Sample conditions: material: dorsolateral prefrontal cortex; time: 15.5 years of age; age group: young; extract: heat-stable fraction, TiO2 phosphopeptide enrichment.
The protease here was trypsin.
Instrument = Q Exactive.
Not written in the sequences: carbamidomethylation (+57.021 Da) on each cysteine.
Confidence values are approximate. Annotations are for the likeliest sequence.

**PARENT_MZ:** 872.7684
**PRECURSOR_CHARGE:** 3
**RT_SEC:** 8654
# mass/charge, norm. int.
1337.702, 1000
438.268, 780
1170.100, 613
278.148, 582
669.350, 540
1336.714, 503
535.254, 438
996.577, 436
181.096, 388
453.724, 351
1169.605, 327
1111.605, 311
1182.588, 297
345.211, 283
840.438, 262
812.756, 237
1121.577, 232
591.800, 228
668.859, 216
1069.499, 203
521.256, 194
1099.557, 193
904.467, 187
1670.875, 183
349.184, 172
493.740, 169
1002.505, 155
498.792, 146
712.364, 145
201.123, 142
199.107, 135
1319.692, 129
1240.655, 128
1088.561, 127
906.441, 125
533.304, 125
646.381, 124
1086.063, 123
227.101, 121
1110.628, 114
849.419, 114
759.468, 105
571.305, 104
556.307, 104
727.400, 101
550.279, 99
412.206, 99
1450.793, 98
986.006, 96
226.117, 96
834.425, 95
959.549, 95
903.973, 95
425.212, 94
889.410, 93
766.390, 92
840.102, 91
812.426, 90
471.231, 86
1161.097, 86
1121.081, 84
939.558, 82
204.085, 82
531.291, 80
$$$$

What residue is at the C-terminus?
The residue is lysine (K).

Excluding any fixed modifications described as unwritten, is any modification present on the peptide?
Yes, it has phosphorylation on T1.

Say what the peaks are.
b2-H3PO4: 181.096
internal PT: 199.107
internal SL: 201.123
internal PE: 227.101
b3-H3PO4: 278.148
y3: 345.211
b4-H3PO4: 349.184
b8-H3PO4²⁺: 425.212
b9-H3PO4²⁺: 453.724
internal LYHG: 471.231
y9²⁺: 498.792
b10-H3PO4²⁺: 535.254
y5: 571.305
b11-H3PO4²⁺: 591.800
y12²⁺: 668.859
b7-H3PO4: 712.364
y6: 727.400
y22³⁺: 812.426
y22³⁺ isotope: 812.756
parent-H3PO4³⁺: 840.102
parent-H3PO4³⁺ isotope: 840.438
b8-H3PO4: 849.419
y16²⁺: 903.973
y16²⁺ isotope: 904.467
b9-H3PO4: 906.441
y8: 939.558
y9: 996.577
b10-H3PO4: 1069.499
y10: 1110.628
y20²⁺: 1121.081
y21-NH3²⁺: 1161.097
y21²⁺: 1169.605
y21²⁺ isotope: 1170.100
b11-H3PO4: 1182.588
y12-NH3: 1319.692
y12: 1336.714

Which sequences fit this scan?
T(+79.97)PPASLYHGYLPENGVLRPEPTK - 99%